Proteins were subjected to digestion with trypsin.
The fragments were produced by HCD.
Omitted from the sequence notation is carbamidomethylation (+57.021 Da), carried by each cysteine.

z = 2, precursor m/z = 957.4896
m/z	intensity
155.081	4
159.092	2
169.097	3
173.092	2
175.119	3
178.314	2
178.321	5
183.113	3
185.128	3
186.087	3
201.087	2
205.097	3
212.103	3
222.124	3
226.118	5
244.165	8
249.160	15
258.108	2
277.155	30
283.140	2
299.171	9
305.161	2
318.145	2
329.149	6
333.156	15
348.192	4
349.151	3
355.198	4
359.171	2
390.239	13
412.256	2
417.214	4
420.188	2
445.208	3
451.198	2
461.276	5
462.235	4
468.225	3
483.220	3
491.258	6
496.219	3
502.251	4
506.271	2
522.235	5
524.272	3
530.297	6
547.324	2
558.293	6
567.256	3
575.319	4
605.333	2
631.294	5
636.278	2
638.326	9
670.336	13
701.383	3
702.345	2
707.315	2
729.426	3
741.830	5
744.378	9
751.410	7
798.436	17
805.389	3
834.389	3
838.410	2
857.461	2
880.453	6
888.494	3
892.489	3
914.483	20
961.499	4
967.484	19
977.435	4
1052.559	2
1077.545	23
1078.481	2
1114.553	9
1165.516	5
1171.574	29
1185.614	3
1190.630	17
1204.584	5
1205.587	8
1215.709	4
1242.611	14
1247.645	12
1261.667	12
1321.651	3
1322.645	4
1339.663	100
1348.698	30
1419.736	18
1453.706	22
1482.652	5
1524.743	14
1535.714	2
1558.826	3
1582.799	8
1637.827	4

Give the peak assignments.
| m/z | ion |
|---|---|
| 175.119 | y1 |
| 491.258 | y4 |
| 638.326 | y5 |
| 751.410 | y6 |
| 880.453 | y7 |
| 967.484 | y8 |
| 1114.553 | y9 |
| 1171.574 | y10 |
| 1242.611 | y11 |
| 1339.663 | y12 |
| 670.336 | y12(2+) |
| 1453.706 | y13 |
| 1524.743 | y14 |
| 1637.827 | y15 |
| 277.155 | b2 |
| 390.239 | b3 |
| 461.276 | b4 |
| 575.319 | b5 |
| 1321.651 | y12-H2O |
| 1322.645 | y12-NH3 |
| 558.293 | b5-NH3 |
| 249.160 | a2 |
| 547.324 | a5 |
| 169.097 | int PA |
| 185.128 | int LA |
| 186.087 | int AN |
| 205.097 | int GF |
| 212.103 | int NP |
| 226.118 | int PAG |
| 283.140 | int ANP |
| 299.171 | int LAN |
| 348.192 | int YLA |
| 462.235 | int YLAN |

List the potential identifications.
- LYLANPAGFSEIFSTQR	99%
Another precursor seems to contribute: YNGVAAMEILGTPAPGYSTGDAMAEVER, charge 3, m/z 957.45; its peaks: b7 707.315, y7 805.389, y9 977.435, y10 1078.481, y11 1165.516, y14 1482.652